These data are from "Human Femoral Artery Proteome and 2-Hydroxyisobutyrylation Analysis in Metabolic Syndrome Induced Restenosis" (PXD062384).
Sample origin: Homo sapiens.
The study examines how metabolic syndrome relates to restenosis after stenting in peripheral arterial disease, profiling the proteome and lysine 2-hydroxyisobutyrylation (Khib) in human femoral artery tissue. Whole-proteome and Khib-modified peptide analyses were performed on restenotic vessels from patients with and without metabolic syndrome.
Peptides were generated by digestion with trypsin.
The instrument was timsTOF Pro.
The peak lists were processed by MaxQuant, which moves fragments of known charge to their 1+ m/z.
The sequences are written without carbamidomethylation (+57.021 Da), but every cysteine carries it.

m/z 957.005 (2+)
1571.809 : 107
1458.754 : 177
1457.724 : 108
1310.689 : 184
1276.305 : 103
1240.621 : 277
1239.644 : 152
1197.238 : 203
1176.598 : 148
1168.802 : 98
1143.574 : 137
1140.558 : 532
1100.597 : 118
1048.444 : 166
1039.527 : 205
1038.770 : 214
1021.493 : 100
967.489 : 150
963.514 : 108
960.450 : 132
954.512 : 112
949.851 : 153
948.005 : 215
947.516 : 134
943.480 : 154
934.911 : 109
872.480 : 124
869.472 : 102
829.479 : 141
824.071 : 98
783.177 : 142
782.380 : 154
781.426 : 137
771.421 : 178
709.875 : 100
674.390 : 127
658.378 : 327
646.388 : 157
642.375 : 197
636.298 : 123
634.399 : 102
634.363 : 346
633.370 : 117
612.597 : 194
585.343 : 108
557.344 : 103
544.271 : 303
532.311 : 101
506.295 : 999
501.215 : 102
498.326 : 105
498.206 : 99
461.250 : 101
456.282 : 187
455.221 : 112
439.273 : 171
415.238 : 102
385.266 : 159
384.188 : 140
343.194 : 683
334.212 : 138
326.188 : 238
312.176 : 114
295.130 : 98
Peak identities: {"y4": 506.295, "y5 +Q": 634.363, "y6 +F": 781.426, "y8 +EE": 1039.527, "y9 +T": 1140.558, "y10 +V": 1239.644, "y12 +FA": 1457.724, "b3 +IQT": 343.194, "b4 +I": 456.282, "b6 +FA": 674.390, "y8-H2O": 1021.493, "b5-H2O": 585.343, "a6": 646.388, "parent-H2O++": 948.005}
Possible sequences:
#1 IQTIFAVTEEFQPVYK | 0.99
Chemical formula: C91H137N19O26
Theoretical neutral mass: 1911.9982 Da
Share of listed intensity explained: 36%
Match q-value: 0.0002
From protein: Integrin beta-1 (ITGB1, P05556)
Residues: 331-346
Organism: Homo sapiens
Observed mass: 1911.995 Da
Peptide ends: one end was not made by the enzyme
Order not shown by the fragments: I1-T3, F5-A6, P13-K16